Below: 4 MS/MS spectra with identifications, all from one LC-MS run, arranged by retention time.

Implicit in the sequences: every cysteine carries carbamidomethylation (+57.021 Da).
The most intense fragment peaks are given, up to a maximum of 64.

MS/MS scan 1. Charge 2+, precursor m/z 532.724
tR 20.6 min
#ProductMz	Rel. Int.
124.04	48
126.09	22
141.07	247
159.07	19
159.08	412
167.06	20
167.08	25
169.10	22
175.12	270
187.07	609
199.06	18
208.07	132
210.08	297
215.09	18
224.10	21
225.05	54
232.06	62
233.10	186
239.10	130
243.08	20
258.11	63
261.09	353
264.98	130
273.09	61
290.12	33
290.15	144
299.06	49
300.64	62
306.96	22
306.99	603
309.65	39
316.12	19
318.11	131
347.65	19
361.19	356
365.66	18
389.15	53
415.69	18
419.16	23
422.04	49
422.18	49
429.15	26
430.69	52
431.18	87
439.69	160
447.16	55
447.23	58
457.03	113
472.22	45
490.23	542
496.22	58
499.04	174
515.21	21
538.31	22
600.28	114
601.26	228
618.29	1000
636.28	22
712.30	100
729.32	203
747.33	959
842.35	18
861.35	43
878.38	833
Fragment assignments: 175.12 is y1 +R | 290.15 is y2 +D | 361.19 is y3 +A | 490.23 is y4 +E | 618.29 is y5 +Q | 309.65 is y5^2+ | 747.33 is y6 +E | 878.38 is y7 +M | 439.69 is y7^2+ | 187.07 is b2 +GE | 318.11 is b3 +M | 447.16 is b4 +E | 472.22 is y4-H2O | 600.28 is y5-H2O | 601.26 is y5-NH3 | 300.64 is y5-H2O^2+ | 729.32 is y6-H2O | 365.66 is y6-NH3^2+ | 861.35 is y7-NH3 | 430.69 is y7-H2O^2+ | 431.18 is y7-NH3^2+ | 429.15 is b4-H2O | 159.08 is a2 | 290.12 is a3 | 419.16 is a4 | 233.10 is internal-EM-CO | 243.08 is internal-EM-H2O | 258.11 is internal-EQ | 261.09 is internal-EM | 316.12 is internal-EAD | 389.15 is internal-MEQ
Candidates, best first: {"GEMEQEADR": "99%"}
Chemical formula: C40H65N13O19S
Protein: Beta-adducin (ADD2, P35612)
Protein's organism: Homo sapiens
Precursor neutral mass: 1063.433 Da

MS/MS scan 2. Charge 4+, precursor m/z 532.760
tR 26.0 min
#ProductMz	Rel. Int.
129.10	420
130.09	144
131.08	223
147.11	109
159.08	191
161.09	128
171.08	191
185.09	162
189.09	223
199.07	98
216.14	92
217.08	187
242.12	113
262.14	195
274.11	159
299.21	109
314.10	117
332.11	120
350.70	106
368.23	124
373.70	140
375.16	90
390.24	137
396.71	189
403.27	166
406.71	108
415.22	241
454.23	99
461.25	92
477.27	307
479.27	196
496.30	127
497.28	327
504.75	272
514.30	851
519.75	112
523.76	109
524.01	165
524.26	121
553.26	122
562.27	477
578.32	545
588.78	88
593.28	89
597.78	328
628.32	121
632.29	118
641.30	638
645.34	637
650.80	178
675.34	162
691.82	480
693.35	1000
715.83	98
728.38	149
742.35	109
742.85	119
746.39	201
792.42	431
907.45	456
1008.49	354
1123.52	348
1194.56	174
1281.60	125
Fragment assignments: 147.11 is y1 +K | 262.14 is y2 +D | 390.24 is y3 +K | 477.27 is y4 +S | 578.32 is y5 +T | 693.35 is y6 +D | 792.42 is y7 +V | 396.71 is y7^2+ | 907.45 is y8 +D | 454.23 is y8^2+ | 1008.49 is y9 +T | 504.75 is y9^2+ | 1123.52 is y10 +D | 562.27 is y10^2+ | 1194.56 is y11 +A | 597.78 is y11^2+ | 1281.60 is y12 +S | 641.30 is y12^2+ | 691.82 is y13^2+ +T | 742.35 is y14^2+ +T | 299.21 is b3 +KGL | 514.30 is b5 +SQ | 645.34 is b6 +M | 746.39 is b7 +T | 373.70 is b7^2+ | 129.10 is y1-H2O | 130.09 is y1-NH3 | 675.34 is y6-H2O | 553.26 is y10-H2O^2+ | 588.78 is y11-H2O^2+ | 632.29 is y12-H2O^2+ | 368.23 is b4-H2O | 496.30 is b5-H2O | 497.28 is b5-NH3 | 628.32 is b6-NH3 | 728.38 is b7-H2O | 415.22 is b8-H2O^2+ | 131.08 is internal-SA-CO | 159.08 is internal-SA | 161.09 is internal-TS-CO | 171.08 is internal-TS-H2O | 189.09 is internal-TS | 199.07 is internal-DT-H2O | 216.14 is internal-SK | 217.08 is internal-DT | 274.11 is internal-SAD | 314.10 is internal-DTD-H2O | 332.11 is internal-DTD | 375.16 is internal-TSAD | 742.85 is y14^2+ 13C
Candidates, best first: {"KGLSQMTTSADTDVDTSKDK": "99%"}
Chemical formula: C85H146N24O37S
Protein: Beta-adducin (ADD2, P35612)
Protein's organism: Homo sapiens
Precursor neutral mass: 2127.011 Da

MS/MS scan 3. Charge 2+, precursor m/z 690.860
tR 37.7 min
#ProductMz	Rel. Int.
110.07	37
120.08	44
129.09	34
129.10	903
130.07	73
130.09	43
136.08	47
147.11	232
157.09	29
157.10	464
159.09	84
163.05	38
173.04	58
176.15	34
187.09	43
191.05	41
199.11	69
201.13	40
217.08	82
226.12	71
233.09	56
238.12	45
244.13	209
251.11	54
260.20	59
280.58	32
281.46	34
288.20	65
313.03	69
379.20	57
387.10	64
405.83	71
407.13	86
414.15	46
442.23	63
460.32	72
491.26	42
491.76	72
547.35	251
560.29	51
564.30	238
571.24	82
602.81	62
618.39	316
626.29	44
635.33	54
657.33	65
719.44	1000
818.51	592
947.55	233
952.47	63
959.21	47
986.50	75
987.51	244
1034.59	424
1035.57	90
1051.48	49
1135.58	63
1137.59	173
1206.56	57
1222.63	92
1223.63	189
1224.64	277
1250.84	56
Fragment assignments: 147.11 is y1 +K | 260.20 is y2 +I | 460.32 is y4 +SL | 547.35 is y5 +S | 618.39 is y6 +A | 719.44 is y7 +T | 818.51 is y8 +V | 947.55 is y9 +E | 1034.59 is y10 +S | 129.10 is y1-H2O | 130.09 is y1-NH3
Candidates, best first: {"VSCSEVTASSLIK": "99%"}
Chemical formula: C57H101N15O22S
Protein: Beta-adducin (ADD2, P35612)
Protein's organism: Homo sapiens
Precursor neutral mass: 1379.705 Da

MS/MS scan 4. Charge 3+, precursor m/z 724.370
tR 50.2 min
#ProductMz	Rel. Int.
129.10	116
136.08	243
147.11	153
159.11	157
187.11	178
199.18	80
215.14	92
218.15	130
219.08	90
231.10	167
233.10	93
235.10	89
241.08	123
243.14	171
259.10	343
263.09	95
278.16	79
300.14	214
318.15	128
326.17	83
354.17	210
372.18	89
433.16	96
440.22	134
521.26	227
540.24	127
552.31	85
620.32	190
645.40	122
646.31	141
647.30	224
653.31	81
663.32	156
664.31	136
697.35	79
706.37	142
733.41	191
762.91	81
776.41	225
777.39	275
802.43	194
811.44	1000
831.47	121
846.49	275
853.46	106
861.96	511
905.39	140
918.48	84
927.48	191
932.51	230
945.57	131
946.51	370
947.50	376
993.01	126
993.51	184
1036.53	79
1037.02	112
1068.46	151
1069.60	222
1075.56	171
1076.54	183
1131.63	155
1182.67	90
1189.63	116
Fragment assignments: 147.11 is y1 +K | 218.15 is y2 +A | 645.40 is y6 | 831.47 is y8 +AD | 932.51 is y9 +T | 706.37 is y13^2+ | 762.91 is y14^2+ +I | 811.44 is y15^2+ +P | 861.96 is y16^2+ +T | 927.48 is y17^2+ +M | 993.01 is y18^2+ +M | 1036.53 is y19^2+ +S | 187.11 is b2 +VS | 318.15 is b3 +M | 129.10 is y1-H2O | 802.43 is y15-H2O^2+ | 853.46 is y16-NH3^2+ | 918.48 is y17-H2O^2+ | 159.11 is a2 | 440.22 is internal-PIND | 993.51 is y18^2+ 13C
Candidates, best first: {"VSMMTPINDLHTADSLNLAK": "99%"}
Chemical formula: C92H155N25O31S2
Protein: Beta-adducin (ADD2, P35612)
Protein's organism: Homo sapiens
Precursor neutral mass: 2170.088 Da

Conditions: The sample analysed here came from Homo sapiens. Fragmentation technique: HCD.